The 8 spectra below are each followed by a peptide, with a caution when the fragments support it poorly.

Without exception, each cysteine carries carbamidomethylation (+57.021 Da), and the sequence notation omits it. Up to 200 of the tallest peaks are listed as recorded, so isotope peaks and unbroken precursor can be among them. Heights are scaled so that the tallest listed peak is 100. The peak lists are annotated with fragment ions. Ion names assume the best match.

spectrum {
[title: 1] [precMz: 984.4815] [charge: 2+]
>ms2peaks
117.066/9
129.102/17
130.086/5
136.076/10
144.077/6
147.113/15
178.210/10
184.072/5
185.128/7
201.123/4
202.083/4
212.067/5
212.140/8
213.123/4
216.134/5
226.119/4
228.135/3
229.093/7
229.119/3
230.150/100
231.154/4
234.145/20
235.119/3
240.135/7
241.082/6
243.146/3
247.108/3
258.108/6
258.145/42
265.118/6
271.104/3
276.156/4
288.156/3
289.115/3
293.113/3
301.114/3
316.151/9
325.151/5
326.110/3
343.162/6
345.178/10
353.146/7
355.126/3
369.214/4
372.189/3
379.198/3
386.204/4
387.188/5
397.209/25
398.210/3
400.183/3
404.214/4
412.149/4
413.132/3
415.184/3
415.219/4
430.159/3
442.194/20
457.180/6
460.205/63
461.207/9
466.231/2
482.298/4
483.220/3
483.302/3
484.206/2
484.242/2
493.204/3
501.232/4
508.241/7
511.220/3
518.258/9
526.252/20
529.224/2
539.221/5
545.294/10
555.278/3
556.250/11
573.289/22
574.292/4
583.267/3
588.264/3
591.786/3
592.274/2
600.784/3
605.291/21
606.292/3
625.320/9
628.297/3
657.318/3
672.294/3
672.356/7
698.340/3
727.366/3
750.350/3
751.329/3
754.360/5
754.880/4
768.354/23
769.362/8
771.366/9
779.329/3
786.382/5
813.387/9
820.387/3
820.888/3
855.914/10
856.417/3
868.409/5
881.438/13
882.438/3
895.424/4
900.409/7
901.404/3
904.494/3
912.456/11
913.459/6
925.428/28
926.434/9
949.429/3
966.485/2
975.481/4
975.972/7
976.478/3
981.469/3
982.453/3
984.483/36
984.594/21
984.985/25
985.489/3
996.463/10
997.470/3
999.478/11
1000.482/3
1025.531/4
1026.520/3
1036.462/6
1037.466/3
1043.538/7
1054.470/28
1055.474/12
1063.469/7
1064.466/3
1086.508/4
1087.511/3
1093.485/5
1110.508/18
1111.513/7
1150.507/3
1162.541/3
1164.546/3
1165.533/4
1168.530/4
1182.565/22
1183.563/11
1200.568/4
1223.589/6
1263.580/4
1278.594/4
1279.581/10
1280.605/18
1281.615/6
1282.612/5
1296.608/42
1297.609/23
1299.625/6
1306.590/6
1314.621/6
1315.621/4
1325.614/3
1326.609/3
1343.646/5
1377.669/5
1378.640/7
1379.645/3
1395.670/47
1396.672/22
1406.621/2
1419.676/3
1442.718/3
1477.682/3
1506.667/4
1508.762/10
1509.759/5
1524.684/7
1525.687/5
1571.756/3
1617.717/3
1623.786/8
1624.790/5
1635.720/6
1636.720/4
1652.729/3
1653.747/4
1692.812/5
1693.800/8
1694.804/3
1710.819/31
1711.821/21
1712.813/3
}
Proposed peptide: no peptide assigned

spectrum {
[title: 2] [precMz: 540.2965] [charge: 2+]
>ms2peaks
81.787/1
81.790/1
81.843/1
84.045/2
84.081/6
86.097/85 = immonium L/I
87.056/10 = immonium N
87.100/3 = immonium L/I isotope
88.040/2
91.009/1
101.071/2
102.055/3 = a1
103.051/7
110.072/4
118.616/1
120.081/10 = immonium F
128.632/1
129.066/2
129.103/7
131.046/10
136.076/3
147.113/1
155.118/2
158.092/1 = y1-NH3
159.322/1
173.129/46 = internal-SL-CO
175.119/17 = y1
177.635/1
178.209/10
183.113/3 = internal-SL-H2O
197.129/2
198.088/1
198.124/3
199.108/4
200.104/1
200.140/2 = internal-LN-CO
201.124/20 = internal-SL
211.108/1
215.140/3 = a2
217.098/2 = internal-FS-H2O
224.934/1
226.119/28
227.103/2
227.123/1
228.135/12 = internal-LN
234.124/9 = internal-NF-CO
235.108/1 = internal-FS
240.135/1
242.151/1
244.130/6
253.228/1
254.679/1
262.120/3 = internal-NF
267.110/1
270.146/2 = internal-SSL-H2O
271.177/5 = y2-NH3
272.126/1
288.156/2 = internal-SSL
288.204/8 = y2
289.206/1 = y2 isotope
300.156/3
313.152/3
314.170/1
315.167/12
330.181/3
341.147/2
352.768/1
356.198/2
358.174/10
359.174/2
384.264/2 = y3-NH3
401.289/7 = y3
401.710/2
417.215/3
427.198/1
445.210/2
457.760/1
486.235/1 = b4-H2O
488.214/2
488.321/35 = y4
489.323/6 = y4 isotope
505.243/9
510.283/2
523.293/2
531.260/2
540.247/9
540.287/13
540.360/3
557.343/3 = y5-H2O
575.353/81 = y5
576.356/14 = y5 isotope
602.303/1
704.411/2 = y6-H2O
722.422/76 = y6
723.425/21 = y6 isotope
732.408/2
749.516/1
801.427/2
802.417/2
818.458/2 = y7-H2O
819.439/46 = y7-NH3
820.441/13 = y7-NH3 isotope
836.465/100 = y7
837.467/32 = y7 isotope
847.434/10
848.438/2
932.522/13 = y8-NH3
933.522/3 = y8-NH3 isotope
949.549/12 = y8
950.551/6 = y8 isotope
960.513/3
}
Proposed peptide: [Acetyl]-SLNFSSLLR isolated at M+1
Assignment confidence: 0.90
Runners-up: -
Cleavages seen: 8 of 8

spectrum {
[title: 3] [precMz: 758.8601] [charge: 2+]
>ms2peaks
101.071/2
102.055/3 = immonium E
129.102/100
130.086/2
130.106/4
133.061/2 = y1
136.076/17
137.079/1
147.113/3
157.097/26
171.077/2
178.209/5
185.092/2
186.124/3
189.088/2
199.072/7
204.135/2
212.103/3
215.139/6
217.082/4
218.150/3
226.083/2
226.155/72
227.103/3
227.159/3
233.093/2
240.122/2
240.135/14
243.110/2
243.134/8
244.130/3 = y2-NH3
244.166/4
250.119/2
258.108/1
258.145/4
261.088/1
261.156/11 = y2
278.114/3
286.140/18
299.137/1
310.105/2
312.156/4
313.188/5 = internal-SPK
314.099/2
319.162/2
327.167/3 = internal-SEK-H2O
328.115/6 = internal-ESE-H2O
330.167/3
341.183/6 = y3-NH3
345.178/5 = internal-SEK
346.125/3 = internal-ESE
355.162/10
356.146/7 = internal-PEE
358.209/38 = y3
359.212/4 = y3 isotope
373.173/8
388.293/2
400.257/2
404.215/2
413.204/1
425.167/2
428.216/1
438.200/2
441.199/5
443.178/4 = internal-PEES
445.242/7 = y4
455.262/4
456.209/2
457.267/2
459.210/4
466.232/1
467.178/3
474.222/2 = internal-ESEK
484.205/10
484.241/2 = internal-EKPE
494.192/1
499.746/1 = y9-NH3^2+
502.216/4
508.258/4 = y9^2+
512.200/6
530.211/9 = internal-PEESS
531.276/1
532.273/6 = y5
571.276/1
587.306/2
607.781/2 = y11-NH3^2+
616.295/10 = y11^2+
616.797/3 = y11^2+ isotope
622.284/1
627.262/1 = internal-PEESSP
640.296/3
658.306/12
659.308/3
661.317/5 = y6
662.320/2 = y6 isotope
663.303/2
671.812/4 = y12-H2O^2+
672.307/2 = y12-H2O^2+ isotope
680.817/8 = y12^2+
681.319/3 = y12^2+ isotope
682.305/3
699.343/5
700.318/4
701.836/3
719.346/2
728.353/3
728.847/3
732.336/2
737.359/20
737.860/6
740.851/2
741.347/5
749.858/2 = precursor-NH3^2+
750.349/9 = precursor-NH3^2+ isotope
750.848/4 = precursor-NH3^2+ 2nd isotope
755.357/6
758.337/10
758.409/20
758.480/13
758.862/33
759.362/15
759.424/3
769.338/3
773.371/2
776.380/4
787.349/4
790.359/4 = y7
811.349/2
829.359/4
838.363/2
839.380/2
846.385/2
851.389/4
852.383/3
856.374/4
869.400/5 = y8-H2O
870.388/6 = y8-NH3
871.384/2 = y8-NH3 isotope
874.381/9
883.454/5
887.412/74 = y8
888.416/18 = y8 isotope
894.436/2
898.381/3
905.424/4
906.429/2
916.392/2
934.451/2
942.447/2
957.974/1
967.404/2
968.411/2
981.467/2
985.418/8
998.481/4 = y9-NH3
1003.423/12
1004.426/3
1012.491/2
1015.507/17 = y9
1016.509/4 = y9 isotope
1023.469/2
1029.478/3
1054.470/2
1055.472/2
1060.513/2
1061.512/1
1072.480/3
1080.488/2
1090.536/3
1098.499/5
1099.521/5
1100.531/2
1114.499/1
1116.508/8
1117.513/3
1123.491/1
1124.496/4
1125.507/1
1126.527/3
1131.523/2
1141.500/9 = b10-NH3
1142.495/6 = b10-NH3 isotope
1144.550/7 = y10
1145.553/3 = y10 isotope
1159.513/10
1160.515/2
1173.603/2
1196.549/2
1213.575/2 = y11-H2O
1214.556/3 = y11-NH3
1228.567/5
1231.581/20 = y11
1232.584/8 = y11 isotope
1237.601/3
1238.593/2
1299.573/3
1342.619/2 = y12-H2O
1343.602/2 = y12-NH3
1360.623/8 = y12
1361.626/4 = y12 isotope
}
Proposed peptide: [Acetyl]-IESEKPEESSPKN isolated at M+1
Assignment confidence: 0.99
Runners-up: -
Cleavages seen: 12 of 12

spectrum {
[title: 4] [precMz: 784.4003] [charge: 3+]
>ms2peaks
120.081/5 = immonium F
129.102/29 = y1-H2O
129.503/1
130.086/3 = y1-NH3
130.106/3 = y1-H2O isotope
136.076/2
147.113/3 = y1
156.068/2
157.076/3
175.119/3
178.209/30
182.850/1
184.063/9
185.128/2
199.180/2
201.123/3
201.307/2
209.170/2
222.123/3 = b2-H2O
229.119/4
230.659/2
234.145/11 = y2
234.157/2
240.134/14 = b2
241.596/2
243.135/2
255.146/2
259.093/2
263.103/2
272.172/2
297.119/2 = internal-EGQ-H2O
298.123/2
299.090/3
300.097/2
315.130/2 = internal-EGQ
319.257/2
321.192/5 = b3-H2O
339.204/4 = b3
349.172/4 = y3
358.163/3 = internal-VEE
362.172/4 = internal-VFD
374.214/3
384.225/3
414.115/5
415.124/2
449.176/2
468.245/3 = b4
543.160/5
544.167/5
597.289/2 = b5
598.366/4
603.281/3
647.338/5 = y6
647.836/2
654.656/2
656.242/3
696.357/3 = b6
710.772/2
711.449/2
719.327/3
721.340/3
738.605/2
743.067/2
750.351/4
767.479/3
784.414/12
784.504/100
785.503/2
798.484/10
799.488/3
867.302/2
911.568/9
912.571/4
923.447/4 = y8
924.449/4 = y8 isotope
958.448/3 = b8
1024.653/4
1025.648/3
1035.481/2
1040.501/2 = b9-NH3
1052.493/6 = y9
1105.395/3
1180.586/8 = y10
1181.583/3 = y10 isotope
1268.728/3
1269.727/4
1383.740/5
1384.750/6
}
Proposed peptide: [Glu->pyro-Glu]-EKVEEVFDVIKEFEGQIDSK isolated at M+1
Assignment confidence: 0.99
Runners-up: -
Cleavages seen: 13 of 19

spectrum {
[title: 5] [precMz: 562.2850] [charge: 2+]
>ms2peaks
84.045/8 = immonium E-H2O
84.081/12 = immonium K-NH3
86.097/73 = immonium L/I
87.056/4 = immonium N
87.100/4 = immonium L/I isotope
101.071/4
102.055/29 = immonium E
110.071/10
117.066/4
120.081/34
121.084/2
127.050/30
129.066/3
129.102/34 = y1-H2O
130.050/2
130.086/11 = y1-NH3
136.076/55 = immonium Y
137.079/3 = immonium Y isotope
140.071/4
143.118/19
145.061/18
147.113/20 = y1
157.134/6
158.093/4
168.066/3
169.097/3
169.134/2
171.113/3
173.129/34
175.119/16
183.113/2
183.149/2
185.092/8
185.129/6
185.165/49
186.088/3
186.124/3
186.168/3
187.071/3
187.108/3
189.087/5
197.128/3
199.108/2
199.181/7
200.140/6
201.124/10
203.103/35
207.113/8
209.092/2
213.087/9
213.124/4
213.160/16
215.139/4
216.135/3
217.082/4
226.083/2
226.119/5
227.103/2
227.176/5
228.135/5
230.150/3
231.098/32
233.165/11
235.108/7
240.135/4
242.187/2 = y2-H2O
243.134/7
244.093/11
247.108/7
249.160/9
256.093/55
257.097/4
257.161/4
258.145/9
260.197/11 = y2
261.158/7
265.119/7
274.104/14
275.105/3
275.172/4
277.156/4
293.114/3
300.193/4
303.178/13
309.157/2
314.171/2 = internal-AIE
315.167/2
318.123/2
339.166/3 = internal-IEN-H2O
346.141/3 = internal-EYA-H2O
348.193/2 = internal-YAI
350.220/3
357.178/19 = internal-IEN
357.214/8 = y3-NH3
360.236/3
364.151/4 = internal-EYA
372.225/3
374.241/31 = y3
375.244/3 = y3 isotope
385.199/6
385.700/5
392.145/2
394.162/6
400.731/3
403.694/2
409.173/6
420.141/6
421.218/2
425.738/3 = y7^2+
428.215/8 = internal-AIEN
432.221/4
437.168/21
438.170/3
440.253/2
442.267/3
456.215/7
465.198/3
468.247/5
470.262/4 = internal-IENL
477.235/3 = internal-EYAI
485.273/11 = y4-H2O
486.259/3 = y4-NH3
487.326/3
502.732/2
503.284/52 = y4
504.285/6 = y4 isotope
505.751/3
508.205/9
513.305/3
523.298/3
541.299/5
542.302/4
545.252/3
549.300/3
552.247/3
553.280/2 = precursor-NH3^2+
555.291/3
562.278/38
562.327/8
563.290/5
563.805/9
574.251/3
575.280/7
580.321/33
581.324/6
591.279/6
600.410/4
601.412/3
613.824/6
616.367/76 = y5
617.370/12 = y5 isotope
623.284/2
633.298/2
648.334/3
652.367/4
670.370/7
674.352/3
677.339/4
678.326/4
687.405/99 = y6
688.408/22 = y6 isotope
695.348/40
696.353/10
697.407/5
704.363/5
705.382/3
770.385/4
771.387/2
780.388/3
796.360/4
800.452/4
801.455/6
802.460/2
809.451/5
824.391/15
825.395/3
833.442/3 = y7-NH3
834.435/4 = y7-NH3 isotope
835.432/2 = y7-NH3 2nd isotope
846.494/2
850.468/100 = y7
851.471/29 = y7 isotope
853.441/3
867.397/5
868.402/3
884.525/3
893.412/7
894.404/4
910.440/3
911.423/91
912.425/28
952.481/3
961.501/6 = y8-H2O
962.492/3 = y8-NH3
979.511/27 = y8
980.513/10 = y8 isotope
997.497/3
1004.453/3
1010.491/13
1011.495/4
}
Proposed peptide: [Acetyl]-TEYAIENLK isolated at M+1
Assignment confidence: 0.90
Runners-up: -
Cleavages seen: 8 of 8

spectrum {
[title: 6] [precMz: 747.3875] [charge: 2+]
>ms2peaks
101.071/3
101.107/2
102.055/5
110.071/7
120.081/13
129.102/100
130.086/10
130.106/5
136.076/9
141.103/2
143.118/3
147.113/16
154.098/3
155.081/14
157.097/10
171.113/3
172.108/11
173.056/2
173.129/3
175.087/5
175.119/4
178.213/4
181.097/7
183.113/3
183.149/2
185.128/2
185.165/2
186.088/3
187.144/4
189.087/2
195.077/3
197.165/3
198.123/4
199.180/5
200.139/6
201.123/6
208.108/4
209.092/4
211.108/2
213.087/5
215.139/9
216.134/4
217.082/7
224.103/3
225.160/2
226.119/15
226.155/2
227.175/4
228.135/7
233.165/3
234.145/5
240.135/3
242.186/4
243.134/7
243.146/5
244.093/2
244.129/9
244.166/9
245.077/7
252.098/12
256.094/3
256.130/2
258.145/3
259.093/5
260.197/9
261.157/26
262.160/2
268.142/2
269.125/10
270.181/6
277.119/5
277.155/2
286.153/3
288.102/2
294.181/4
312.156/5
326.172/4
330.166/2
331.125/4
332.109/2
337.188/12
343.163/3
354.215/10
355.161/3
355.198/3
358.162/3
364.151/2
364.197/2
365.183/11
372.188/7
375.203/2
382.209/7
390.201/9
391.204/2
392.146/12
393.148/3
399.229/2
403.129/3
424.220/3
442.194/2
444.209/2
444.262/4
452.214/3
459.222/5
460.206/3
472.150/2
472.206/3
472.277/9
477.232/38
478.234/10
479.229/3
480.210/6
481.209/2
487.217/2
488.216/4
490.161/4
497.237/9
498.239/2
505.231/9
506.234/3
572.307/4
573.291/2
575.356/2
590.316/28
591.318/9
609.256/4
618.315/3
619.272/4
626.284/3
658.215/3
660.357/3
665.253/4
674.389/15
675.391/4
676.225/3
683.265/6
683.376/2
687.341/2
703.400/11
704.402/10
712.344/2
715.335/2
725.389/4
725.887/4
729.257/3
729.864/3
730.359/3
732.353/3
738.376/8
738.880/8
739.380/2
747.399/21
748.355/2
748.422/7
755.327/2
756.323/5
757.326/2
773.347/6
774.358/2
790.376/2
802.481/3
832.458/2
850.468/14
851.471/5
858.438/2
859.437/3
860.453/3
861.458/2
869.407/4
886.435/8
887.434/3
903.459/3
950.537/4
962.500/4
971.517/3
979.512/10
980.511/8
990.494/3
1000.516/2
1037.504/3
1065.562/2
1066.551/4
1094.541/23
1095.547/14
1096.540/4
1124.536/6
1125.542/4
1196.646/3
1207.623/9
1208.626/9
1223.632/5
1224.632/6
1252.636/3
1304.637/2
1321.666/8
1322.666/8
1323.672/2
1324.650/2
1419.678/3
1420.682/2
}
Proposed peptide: unassigned

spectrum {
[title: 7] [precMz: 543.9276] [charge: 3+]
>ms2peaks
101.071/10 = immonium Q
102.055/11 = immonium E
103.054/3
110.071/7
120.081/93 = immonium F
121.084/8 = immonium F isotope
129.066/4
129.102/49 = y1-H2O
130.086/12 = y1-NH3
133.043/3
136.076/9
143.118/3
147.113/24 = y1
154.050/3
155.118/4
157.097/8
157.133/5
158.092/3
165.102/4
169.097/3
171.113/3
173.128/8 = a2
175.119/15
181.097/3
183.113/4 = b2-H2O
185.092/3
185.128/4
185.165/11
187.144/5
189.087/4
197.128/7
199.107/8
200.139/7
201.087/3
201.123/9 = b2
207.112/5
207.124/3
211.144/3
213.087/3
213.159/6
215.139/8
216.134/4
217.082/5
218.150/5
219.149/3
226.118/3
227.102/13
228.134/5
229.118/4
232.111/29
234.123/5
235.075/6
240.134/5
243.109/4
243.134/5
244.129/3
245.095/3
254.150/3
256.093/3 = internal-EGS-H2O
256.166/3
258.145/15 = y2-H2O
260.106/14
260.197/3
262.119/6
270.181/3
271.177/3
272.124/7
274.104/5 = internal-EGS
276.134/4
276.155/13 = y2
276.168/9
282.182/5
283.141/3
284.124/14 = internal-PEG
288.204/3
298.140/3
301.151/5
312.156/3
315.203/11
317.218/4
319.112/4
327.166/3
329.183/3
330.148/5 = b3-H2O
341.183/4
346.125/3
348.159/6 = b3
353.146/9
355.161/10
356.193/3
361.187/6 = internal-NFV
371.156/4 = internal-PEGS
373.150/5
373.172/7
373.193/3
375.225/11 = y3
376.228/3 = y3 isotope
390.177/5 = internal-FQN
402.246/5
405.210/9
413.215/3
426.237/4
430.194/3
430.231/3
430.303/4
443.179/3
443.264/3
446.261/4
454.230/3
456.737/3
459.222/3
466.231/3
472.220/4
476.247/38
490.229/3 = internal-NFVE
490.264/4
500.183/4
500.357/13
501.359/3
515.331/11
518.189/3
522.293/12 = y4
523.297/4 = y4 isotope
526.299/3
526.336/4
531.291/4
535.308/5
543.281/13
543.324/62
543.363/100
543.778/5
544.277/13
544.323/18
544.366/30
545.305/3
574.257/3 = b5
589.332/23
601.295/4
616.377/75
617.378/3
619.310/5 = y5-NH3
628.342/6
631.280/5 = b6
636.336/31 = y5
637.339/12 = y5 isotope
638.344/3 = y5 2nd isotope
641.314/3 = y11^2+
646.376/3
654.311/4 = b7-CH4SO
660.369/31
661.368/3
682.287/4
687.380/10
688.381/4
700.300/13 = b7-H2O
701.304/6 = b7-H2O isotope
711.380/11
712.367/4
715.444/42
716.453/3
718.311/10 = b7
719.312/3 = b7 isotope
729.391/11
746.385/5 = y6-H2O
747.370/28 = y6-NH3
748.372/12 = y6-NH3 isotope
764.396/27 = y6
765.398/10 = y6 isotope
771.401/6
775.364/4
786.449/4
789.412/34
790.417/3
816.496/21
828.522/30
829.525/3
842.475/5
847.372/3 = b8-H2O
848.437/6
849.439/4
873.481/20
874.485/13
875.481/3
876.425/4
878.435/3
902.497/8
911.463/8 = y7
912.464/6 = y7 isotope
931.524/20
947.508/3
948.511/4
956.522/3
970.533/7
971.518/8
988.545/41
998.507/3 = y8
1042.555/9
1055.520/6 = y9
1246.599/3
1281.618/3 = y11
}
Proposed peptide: ISM[Oxidation]PEGSFQNFVEK isolated at M+1
Assignment confidence: 0.99
Runners-up: -
Cleavages seen: 11 of 13

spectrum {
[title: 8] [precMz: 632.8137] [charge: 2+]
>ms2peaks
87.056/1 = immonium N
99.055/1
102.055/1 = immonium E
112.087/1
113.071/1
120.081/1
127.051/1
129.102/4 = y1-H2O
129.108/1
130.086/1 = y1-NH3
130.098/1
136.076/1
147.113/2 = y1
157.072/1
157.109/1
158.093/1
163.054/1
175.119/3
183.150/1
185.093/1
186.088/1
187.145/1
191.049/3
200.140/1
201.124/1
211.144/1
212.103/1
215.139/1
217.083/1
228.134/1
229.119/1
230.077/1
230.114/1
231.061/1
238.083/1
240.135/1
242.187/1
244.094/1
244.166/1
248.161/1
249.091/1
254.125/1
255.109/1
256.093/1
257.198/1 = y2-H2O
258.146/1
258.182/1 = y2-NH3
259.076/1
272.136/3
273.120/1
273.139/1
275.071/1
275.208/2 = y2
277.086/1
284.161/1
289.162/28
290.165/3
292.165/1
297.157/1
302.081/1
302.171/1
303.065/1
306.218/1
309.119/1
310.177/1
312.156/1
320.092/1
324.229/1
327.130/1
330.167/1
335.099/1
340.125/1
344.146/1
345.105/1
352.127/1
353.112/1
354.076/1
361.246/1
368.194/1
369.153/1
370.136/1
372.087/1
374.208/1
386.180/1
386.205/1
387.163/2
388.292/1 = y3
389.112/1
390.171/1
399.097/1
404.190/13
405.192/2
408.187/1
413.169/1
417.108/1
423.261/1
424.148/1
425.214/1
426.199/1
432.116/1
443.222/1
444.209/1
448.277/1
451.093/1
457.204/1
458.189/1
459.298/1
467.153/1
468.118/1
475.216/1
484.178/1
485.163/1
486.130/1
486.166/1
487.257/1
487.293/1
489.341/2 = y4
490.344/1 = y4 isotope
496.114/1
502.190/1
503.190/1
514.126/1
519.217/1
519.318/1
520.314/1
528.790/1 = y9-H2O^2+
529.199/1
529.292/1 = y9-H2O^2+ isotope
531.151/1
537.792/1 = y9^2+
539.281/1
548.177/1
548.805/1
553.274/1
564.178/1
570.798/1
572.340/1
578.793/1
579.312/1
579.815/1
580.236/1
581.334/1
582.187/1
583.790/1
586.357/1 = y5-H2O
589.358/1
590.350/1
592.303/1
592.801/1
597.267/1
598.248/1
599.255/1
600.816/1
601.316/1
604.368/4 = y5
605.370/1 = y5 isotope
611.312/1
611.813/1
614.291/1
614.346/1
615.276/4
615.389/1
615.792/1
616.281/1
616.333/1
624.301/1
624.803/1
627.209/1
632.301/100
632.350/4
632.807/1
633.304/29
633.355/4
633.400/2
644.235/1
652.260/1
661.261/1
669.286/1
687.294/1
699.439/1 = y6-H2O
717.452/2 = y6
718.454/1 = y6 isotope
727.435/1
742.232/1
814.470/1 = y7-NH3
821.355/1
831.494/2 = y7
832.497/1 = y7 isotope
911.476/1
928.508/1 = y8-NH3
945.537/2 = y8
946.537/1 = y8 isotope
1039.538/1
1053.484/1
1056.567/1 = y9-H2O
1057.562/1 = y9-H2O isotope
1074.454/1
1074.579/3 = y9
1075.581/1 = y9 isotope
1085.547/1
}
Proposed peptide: [Acetyl]-M[Oxidation]ENNIDTLKK isolated at M+1
Assignment confidence: 0.99
Runners-up: -
Cleavages seen: 9 of 9

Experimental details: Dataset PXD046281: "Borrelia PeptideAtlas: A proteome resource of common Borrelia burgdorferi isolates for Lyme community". Taxon: Borreliella burgdorferi. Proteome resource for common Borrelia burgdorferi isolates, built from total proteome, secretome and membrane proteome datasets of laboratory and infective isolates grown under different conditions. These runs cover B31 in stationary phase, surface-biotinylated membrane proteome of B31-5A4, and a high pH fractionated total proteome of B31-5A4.